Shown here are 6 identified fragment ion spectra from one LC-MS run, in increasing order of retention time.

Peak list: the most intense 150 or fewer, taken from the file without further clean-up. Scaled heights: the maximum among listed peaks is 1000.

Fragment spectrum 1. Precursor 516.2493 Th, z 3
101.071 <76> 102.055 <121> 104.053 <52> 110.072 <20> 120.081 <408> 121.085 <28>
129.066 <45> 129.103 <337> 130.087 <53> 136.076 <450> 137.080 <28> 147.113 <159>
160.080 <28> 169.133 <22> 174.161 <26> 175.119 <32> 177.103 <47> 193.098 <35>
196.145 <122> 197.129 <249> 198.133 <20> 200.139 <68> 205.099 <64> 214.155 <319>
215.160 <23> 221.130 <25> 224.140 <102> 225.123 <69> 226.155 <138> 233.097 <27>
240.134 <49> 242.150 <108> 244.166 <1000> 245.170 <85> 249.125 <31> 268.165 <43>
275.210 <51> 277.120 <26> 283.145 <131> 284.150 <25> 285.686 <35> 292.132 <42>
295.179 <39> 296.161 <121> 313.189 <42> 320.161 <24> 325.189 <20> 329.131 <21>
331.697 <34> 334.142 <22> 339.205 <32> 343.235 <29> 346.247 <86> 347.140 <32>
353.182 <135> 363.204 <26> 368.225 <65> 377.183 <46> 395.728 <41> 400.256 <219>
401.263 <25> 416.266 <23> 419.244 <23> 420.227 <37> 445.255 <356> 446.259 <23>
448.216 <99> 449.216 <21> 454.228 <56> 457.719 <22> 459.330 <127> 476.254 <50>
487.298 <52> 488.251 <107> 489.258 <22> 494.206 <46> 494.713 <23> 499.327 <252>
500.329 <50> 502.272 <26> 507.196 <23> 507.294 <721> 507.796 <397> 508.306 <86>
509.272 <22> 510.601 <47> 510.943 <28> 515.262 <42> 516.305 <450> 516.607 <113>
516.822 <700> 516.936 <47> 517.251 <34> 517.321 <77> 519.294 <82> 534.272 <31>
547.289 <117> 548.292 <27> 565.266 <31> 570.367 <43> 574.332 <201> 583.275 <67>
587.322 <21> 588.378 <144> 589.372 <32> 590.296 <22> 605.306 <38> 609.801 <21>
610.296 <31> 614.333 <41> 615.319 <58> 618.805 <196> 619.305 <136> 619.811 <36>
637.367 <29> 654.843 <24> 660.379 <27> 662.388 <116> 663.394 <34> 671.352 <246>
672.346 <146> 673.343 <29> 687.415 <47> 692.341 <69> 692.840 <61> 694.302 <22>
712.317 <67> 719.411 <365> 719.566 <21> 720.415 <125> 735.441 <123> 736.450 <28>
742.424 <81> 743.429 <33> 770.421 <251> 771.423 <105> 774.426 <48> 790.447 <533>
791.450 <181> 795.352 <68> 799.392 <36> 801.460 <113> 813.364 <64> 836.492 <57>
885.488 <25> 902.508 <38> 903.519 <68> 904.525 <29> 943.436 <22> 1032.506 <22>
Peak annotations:
imm(Y) 136.076
imm(F) 120.081
y1-H2O 129.103
y10(2+) 618.805
y1 147.113
y10(2+) isotope 619.305
a2 283.145
imm(E) 102.055
y11(2+) 692.341
y11(2+) isotope 692.840
y1-NH3 130.087
y6 774.426
y10(2+) 2nd isotope 619.811
y10-NH3(2+) 610.296
y5 637.367
imm(Y) isotope 137.080
imm(F) isotope 121.085
a2 isotope 284.150
y8 1032.506
y4 509.272
y9(2+) 590.296
y10-H2O(2+) 609.801
imm(H) 110.072
Call: YFGFEEHKTNFK
Est. probability: 0.90
Mass error: +0.5 ppm
Share of listed intensity explained: 17%
Probably co-isolated: QLAGYVGVPK (2+), giving b2 242.150, y2 244.166, b3 313.189, y3 343.235, y4 400.256, y5 499.327, y6 662.388, y7 719.411, y8 790.447, b9 885.488

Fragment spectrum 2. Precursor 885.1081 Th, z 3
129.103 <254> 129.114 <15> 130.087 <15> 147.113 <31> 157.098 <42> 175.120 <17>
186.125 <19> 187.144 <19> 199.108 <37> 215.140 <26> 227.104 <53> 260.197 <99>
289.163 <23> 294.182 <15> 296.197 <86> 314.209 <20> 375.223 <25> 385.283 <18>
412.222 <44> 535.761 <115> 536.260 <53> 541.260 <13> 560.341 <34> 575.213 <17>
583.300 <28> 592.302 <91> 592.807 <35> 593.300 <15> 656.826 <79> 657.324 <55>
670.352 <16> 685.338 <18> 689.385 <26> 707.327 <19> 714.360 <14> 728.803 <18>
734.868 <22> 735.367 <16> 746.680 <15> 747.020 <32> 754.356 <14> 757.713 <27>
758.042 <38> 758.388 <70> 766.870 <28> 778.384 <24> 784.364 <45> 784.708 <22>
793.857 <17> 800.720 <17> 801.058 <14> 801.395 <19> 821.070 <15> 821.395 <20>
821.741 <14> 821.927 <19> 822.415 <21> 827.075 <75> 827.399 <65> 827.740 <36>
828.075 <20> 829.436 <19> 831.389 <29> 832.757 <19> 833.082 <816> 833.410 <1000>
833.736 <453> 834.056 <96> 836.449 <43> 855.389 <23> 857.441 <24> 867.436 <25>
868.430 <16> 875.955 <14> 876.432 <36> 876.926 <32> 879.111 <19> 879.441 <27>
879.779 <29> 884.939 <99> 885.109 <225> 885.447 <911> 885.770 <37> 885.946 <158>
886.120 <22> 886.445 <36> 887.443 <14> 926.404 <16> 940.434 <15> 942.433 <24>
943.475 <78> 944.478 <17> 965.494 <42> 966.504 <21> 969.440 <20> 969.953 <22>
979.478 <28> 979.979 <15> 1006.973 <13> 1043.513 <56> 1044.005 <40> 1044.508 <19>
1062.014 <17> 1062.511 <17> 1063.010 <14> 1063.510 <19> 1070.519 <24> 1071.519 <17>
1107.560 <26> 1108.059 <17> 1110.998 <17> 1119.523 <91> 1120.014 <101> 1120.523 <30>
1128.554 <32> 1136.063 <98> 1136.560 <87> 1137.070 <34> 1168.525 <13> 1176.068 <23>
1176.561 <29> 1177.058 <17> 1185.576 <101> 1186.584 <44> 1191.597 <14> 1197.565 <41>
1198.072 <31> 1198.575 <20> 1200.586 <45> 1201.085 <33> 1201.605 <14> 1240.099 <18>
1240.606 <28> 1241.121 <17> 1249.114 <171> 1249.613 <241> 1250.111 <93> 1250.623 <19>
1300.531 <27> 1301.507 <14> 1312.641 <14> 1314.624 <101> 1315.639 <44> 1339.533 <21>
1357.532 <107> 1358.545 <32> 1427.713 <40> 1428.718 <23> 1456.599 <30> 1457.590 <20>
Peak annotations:
y22(3+) isotope 833.410
y22(3+) 833.082
a2 129.103
y22(2+) isotope 1249.613
precursor(3+) 885.109
y22(2+) 1249.114
y11 1314.624
y10 1185.576
y2 260.197
y20(2+) 1136.063
y22(2+) 2nd isotope 1250.111
y20(2+) isotope 1136.560
y18(2+) 1043.513
y21(2+) 1200.586
y11 isotope 1315.639
y10 isotope 1186.584
int(PEGK) 412.222
y7 836.449
y8 965.494
b2 157.098
b22(2+) 1197.565
y12 1427.713
y5 560.341
y20(2+) 2nd isotope 1137.070
y21(2+) isotope 1201.085
y9 1128.554
b22(2+) isotope 1198.072
y1 147.113
precursor-H2O(3+) 2nd isotope 879.779
y22-H2O(2+) isotope 1240.606
precursor-H2O(3+) isotope 879.441
y6 689.385
y19(2+) 1107.560
y3 375.223
y15(2+) 857.441
y12 isotope 1428.718
b14(2+) 734.868
y8 isotope 966.504
b22(2+) 2nd isotope 1198.575
y22(2+) 3rd isotope 1250.623
precursor-H2O(3+) 879.111
y14(2+) 821.927
y22-H2O(2+) 1240.099
y19(2+) isotope 1108.059
b14(2+) isotope 735.367
b13(2+) 670.352
b9 940.434
y1-NH3 130.087
y12(2+) 714.360
int(PEGKE) 541.260
Call: GVPEGKENEASKIEGYEFEGKDLK
Est. probability: 0.99
Mass error: +4.0 ppm
Share of listed intensity explained: 49%

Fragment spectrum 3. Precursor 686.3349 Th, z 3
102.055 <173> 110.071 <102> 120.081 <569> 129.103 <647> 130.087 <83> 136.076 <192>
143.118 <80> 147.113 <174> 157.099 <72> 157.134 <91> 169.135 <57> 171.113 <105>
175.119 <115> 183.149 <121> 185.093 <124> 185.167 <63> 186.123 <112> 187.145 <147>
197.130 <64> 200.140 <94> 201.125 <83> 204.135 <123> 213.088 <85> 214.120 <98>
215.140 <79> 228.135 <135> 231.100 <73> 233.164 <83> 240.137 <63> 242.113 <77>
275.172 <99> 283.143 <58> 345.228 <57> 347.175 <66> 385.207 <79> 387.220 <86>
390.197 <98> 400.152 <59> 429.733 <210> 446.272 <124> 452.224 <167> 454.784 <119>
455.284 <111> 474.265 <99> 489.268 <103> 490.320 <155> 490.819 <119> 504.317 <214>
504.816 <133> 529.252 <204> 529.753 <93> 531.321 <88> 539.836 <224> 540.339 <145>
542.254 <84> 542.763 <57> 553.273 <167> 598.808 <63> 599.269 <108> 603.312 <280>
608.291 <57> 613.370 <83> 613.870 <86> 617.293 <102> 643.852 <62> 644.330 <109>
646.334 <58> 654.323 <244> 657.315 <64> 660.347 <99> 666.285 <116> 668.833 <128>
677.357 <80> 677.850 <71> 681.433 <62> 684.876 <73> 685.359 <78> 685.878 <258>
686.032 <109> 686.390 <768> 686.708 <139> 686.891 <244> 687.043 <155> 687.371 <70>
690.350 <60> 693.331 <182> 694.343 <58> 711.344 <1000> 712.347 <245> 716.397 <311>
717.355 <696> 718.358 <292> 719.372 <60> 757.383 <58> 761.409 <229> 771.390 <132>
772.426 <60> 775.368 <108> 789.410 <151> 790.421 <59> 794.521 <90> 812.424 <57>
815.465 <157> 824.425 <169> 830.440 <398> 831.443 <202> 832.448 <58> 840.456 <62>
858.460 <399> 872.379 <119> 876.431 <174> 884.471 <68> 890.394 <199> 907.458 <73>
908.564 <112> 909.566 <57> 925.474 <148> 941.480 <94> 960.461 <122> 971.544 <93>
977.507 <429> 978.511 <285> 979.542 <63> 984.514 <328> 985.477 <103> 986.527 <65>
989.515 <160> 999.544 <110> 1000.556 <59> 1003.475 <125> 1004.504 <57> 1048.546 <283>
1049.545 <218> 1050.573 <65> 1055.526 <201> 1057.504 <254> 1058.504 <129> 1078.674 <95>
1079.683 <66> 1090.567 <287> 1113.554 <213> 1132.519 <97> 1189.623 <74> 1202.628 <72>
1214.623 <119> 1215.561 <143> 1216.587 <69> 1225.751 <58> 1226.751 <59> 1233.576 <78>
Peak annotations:
y7 711.344
y7 isotope 712.347
y6 654.323
b8 890.394
imm(Y) 136.076
y7-H2O 693.331
a1 102.055
y8 824.425
y4 452.224
y5 553.273
y9 925.474
b11-H2O 1215.561
b9 1003.475
b8-H2O 872.379
y1 175.119
b7 775.368
b9-H2O 985.477
b11(2+) 617.293
b10 1132.519
b11 1233.576
y9-H2O 907.458
y7-H2O(2+) 347.175
Call: ESGLKMEDIETIGTTGYGR
Est. probability: 0.99
Mass error: +2.2 ppm
Share of listed intensity explained: 18%

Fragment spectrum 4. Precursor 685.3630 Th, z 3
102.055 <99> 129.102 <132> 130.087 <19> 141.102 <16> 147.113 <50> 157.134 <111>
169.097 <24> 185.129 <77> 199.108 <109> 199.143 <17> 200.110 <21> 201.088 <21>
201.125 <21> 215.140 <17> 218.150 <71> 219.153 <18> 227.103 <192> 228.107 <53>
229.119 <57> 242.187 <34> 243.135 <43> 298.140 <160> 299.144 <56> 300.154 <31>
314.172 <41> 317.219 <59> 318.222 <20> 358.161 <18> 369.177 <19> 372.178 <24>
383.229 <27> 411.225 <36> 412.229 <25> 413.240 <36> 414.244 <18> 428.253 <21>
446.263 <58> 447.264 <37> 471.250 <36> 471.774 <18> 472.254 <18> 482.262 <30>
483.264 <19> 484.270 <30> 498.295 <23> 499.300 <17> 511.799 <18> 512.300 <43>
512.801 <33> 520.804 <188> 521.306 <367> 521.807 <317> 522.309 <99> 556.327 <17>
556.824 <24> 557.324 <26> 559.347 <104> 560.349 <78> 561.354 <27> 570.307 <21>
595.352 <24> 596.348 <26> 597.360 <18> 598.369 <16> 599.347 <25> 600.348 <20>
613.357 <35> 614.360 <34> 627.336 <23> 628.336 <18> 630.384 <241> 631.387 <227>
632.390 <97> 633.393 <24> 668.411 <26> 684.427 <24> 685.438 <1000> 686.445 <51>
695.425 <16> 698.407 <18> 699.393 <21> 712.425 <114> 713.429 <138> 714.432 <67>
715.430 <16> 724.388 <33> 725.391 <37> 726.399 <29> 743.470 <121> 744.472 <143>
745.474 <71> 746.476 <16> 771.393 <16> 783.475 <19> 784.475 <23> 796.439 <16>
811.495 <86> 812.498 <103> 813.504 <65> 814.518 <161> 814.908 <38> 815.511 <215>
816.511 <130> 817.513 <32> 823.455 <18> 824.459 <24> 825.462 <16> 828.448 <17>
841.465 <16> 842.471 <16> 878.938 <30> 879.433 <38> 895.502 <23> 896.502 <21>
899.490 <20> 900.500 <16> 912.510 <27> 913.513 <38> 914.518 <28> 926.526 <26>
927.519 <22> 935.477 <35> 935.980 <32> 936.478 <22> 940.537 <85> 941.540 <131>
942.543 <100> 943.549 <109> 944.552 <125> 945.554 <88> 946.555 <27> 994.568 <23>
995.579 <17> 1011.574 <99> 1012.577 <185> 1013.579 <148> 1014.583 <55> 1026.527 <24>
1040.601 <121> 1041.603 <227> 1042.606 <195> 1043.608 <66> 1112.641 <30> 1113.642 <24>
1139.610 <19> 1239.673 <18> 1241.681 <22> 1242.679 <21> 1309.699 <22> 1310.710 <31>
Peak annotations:
y1-H2O 129.102
a2 157.134
imm(E) 102.055
b2 185.129
y1 147.113
y17(2+) isotope 879.433
y18(2+) 935.477
y18(2+) isotope 935.980
y17(2+) 878.938
y10 1026.527
y18(2+) 2nd isotope 936.478
y5-NH3 428.253
y11(2+) 570.307
y1-NH3 130.087
y11 1139.610
Call: AIIESMNGVIHSIDEVAAGK
Est. probability: 0.90
Mass error: +7.7 ppm
Share of listed intensity explained: 8%
Probably co-isolated: LKIEEVVEAPEAIALEVAK (3+), giving y2 218.150, b2 242.187, y3 317.219, y4 446.263, y5 559.347, b5 613.357, y6 630.384, b6 712.425, y7 743.470, b7 811.495, b8 940.537, y9 943.549, b9 1011.574, y10 1040.601

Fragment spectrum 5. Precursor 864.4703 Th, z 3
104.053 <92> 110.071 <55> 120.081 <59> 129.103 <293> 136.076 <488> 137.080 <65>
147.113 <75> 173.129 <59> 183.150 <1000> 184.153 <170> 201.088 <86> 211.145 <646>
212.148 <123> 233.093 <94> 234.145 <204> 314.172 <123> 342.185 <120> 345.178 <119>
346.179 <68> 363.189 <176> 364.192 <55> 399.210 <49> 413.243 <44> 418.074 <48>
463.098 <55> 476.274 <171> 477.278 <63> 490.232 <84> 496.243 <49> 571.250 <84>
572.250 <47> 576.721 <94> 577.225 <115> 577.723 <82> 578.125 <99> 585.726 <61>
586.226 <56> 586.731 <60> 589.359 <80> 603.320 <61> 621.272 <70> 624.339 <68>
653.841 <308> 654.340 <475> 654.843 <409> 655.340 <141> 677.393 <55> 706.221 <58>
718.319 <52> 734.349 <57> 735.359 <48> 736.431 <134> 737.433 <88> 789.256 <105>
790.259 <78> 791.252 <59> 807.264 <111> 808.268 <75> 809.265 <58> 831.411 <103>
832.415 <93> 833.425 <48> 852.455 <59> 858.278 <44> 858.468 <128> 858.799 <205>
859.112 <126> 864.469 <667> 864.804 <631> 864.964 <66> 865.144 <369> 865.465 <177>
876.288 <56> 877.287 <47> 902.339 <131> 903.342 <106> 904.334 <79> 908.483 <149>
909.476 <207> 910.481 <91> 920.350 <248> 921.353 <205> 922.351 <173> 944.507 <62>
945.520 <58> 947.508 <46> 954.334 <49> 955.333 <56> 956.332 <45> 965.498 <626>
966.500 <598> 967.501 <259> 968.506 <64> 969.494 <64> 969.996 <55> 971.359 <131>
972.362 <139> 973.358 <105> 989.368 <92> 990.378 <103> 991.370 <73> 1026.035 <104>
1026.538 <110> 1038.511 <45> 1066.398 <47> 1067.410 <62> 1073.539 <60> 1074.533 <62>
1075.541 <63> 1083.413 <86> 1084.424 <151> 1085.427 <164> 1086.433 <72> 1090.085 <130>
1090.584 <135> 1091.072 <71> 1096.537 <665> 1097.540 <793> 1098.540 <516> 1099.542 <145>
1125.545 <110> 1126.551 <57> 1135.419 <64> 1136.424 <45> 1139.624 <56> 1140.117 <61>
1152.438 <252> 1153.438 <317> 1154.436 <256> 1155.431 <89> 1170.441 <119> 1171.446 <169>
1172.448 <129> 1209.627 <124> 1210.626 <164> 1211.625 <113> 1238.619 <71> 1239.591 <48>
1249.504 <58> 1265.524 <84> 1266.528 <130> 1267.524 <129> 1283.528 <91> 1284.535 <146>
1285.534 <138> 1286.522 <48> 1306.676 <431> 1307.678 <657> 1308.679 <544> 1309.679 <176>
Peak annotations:
precursor(3+) 864.469
precursor(3+) isotope 864.804
imm(Y) 136.076
precursor(3+) 2nd isotope 865.144
y1-H2O 129.103
y8 909.476
precursor-H2O(3+) isotope 858.799
y19(2+) isotope 1090.584
y19(2+) 1090.085
precursor-H2O(3+) 858.468
b3 314.172
y18(2+) isotope 1026.538
y10 1125.545
y18(2+) 1026.035
y8 isotope 910.481
b2 201.088
y1 147.113
y11 1238.619
y5 624.339
imm(Y) isotope 137.080
y17(2+) 969.494
y20(2+) isotope 1140.117
y7 852.455
y10 isotope 1126.551
y20(2+) 1139.624
y17(2+) isotope 969.996
b12(2+) 677.393
y4 496.243
y9 1038.511
b4 413.243
Call: EALVKLEELAKELSEGIDKGYEK
Est. probability: 0.90
Mass error: +5.7 ppm
Share of listed intensity explained: 20%

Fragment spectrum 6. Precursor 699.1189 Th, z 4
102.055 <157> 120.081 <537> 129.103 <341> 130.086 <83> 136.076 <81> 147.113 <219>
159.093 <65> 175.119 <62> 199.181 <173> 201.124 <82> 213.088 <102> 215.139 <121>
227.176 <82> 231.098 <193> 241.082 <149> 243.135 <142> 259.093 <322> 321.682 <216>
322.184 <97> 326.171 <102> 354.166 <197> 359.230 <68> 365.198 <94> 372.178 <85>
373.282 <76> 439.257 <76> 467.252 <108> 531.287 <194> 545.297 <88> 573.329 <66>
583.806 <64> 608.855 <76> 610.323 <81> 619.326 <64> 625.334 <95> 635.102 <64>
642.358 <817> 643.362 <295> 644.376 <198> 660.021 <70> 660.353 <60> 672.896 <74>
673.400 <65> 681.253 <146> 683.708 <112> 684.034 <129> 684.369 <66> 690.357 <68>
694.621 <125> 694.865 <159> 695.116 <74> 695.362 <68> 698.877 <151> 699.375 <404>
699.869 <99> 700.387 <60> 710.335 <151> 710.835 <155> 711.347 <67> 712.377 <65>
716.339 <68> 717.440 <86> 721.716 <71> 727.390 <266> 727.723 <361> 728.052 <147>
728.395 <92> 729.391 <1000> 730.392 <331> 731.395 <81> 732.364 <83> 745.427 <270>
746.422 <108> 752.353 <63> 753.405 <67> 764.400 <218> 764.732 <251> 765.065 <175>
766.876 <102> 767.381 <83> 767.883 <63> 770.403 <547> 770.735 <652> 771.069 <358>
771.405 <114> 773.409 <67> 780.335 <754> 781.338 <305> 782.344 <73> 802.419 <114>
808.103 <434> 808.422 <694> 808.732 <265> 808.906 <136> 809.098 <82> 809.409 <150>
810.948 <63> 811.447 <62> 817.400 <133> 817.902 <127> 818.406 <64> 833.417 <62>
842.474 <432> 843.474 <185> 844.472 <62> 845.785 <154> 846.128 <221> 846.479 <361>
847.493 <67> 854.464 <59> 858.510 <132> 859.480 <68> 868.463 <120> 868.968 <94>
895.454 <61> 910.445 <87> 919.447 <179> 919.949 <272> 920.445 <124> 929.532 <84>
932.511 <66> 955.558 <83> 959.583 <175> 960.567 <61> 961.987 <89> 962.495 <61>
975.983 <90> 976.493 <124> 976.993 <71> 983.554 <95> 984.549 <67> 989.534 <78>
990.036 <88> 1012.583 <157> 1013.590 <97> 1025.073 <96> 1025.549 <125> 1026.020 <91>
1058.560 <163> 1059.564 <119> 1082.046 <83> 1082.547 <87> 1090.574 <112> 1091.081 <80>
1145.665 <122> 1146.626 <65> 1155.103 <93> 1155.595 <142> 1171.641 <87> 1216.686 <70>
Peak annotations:
y19(3+) isotope 770.735
y19(3+) 770.403
imm(F) 120.081
y20(3+) 808.103
y7 846.479
y18(3+) isotope 727.723
y19(3+) 2nd isotope 771.069
y1-H2O 129.103
b2 259.093
y18(3+) 727.390
y1 147.113
b3-H2O 354.166
a2 231.098
y8 959.583
precursor-NH3(4+) 694.865
a1 102.055
y21(3+) 845.785
b2-H2O 241.082
y18(3+) 2nd isotope 728.052
y19(2+) isotope 1155.595
precursor-H2O(4+) 694.621
y9 1145.665
y14(2+) 868.463
y19(3+) 3rd isotope 771.405
y18(2+) 1090.574
y17(3+) 683.708
b4-H2O 467.252
y17(2+) 1025.073
y14(2+) isotope 868.968
y19(2+) 1155.103
y16(2+) isotope 990.036
y18-NH3(2+) isotope 1082.547
y6 717.440
b3 372.178
y18-NH3(2+) 1082.046
y1-NH3 130.086
y18(2+) isotope 1091.081
y16(2+) 989.534
y10(2+) 608.855
y3 373.282
y11(2+) 672.896
precursor-NH3(4+) isotope 695.116
y10 1216.686
y16(3+) 660.021
b12-H2O(2+) 716.339
y6(2+) 359.230
precursor-NH3(4+) 2nd isotope 695.362
y15(2+) 932.511
y9(2+) 573.329
imm(W) 159.093
y11(2+) isotope 673.400
y13(2+) 810.948
y13(2+) isotope 811.447
y16(3+) isotope 660.353
Call: EEIIEMANKDFEKAWIETKDLIK
Est. probability: 0.99
Mass error: +5.7 ppm
Share of listed intensity explained: 37%
Probably co-isolated: M(ox)DRFDVPKEIGDITFGLLSPEQIR (4+), giving y1 175.119, y5 642.358, y6 729.391, b6 780.335, y7 842.474, y8 955.558, y9 1012.583

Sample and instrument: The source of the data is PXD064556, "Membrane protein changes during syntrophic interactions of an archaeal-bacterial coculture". The study covers Nitratidesulfovibrio vulgaris str. Hildenborough and Methanococcus maripaludis S2. Conditions of this sample: treatment: monoculture; material: whole cells; medium: CCMA medium, anaerobic, 37 °C; time: stationary phase. The proteins were cleaved with trypsin. Peptides were fragmented with HCD and the spectra were recorded on Orbitrap Exploris 480.